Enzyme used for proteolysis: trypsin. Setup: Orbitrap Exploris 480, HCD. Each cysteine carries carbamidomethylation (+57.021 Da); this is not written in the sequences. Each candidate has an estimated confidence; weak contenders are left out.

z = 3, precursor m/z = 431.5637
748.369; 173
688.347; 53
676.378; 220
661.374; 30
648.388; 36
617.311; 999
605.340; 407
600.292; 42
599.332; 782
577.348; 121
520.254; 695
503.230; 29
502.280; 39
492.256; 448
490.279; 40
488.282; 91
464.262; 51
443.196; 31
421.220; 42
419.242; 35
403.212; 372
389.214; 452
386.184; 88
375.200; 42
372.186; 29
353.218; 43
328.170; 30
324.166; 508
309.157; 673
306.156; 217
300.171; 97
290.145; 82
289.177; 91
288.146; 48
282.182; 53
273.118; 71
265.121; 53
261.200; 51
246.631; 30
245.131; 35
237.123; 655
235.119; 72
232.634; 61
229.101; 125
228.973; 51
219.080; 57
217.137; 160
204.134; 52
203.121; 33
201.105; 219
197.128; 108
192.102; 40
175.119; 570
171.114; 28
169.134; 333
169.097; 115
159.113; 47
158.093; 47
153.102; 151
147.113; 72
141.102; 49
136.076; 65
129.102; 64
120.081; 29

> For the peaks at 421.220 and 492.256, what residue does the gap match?
Observed difference: 71.036. Matching residue: alanine (A). Residue mass: 71.037.

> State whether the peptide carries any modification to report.
None.

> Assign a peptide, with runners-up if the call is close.
SVHPAIAPMVDR, 0.99

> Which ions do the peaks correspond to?
175.119 → y1
290.145 → y2
389.214 → y3
520.254 → y4
617.311 → y5
309.157 → y5(2+)
688.347 → y6
324.166 → b3
421.220 → b4
492.256 → b5
246.631 → b5(2+)
605.340 → b6
676.378 → b7
158.093 → y1-17
273.118 → y2-17
372.186 → y3-17
503.230 → y4-17
169.097 → b2-18
306.156 → b3-18
403.212 → b4-18
159.113 → a2
464.262 → a5
577.348 → a6
201.105 → int. PM-28
229.101 → int. PM
235.119 → int. HP
282.182 → int. PAI
328.170 → int. PMV
353.218 → int. PAIA
419.242 → int. HPAI
443.196 → int. PMVD

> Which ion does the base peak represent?
m/z 617.311 is labelled y5, which refers to the last 5 residues (PMVDR), charge 1+.